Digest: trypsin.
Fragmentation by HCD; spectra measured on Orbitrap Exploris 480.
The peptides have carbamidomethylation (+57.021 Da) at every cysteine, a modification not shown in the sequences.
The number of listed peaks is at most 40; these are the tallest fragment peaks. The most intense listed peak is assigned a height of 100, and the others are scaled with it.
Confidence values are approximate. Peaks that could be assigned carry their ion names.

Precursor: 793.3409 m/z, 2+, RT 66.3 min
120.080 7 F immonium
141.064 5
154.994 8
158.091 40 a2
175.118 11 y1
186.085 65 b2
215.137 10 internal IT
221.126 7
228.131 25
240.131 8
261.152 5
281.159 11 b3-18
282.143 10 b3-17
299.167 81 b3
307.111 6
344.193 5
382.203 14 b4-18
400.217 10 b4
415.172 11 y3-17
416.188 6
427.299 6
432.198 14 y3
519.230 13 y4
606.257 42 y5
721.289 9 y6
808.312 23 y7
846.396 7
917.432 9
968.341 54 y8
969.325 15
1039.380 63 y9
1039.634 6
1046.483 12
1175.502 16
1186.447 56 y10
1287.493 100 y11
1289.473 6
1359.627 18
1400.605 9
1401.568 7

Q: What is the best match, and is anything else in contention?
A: NAITFACSDSSPCR, confident